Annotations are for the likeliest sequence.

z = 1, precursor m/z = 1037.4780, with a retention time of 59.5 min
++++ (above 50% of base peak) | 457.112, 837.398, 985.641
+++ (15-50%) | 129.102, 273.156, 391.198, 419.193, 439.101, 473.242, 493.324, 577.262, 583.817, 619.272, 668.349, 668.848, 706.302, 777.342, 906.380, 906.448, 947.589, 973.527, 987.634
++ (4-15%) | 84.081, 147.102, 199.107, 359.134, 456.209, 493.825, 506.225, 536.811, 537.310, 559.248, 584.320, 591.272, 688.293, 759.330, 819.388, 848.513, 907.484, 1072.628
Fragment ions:
mz,ion
837.398,y8
456.209,b5
619.272,b6
706.302,b7
777.342,b8
906.380,b9
819.388,y8-H2O
688.293,b7-H2O
759.330,b8-H2O
419.193,int(PTGY)
506.225,int(PTGYS)
577.262,int(PTGYSA)
Best match: AEPTGYSAEL, 0.99
Chemical formula: C45H68N10O18 | Theoretical neutral mass: 1036.4713 Da | Bonds covered: 6 of 9 | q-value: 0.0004 | Source protein: Ezrin (EZR, P15311) | Protein's organism: Homo sapiens | Measured neutral mass: 1036.471 Da | Order not shown by the fragments: A1-E2, P3-G5

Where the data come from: Source organism: Homo sapiens. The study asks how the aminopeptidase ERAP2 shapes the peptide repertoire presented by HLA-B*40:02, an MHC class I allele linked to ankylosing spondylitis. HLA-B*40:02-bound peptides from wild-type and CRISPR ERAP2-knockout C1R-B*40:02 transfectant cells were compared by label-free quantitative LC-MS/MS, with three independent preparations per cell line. Sample details: strain: HMy2.C1R transfected with HLA-B*40:02; material: B lymphoblastoid cells; extract: HLA class I-bound peptides (W6/32 immunoaffinity, acid elution). Data were acquired on peptides that had not been treated with a protease. Spectra were acquired by HCD fragmentation; the instrument was Q Exactive.